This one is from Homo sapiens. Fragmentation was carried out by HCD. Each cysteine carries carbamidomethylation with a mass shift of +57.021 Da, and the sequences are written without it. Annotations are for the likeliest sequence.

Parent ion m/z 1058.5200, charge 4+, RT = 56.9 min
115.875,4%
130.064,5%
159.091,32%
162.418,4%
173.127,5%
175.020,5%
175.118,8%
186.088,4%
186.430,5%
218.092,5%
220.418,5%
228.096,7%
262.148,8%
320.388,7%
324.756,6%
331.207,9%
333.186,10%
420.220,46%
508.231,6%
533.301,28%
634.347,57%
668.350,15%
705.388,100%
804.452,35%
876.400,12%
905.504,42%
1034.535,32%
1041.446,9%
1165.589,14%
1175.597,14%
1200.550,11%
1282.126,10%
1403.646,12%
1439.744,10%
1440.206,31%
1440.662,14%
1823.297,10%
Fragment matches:
y1: 175.12
y2: 262.15
y3: 333.19
y4: 420.22
y5: 533.30
y6: 634.35
y7: 705.39
y8: 804.45
y9: 905.50
y10: 1034.54
y11: 1165.59
internal AN: 186.09
imm(W): 159.09
Assignment: (+43.01)-TSVQSIELVLPPHANHHGNTFGGQIMAWMETVATISASR
Posterior probability: 90%
Alternatives: none
Chemical formula: C184H288N54O57S2
Theoretical neutral mass: 4230.0739 Da
Precursor mass error: -5.4 ppm
Bond coverage: 11 of 38
Protein match: Acetyl-coenzyme A thioesterase (ACOT12, Q8WYK0)
Taxon: Homo sapiens
Neutral mass: 4230.051 Da
Order not fixed by the main ion series: T1-W28